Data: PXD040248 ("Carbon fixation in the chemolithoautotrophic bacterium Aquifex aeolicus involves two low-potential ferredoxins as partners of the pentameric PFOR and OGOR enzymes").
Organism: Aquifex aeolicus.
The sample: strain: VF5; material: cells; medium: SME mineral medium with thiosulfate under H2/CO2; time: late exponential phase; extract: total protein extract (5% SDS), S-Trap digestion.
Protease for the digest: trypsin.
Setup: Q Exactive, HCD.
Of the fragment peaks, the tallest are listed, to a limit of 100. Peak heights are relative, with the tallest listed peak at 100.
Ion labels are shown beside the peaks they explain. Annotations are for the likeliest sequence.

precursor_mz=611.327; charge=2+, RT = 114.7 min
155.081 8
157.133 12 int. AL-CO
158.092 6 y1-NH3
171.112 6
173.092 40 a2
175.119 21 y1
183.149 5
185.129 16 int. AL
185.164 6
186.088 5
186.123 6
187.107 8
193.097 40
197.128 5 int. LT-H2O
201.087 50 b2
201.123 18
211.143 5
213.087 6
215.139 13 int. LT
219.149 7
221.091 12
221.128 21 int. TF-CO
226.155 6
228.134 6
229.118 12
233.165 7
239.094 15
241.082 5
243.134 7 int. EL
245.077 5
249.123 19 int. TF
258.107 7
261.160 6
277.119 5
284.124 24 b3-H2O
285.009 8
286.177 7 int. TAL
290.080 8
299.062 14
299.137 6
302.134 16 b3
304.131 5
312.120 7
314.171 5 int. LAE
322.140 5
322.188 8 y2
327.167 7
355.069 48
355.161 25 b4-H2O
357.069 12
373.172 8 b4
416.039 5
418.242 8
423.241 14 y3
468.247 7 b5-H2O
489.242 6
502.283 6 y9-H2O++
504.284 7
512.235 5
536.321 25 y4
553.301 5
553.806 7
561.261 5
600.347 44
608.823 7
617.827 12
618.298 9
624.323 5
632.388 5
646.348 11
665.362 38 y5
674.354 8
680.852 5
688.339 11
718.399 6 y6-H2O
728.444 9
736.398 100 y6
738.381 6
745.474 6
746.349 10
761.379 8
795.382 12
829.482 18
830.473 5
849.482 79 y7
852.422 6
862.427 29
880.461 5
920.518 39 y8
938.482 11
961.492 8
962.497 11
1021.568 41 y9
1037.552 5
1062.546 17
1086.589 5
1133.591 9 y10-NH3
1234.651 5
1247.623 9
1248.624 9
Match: AETALAELTFR
Confidence: confident, 99%
Alternatives: nothing close
PTMs: none
Formula: C54H88N14O18
Calculated monoisotopic mass: 1220.6401 Da
Explained intensity: 49%
Bonds covered: 9 of 10
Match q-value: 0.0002
Protein match: Lipopolysaccharide assembly protein A domain-containing protein (aq_1558, O67508)
Residues: 128-138
Taxon: Aquifex aeolicus
Neutral mass: 1220.639 Da
Residues whose order the peaks leave open: A1-E2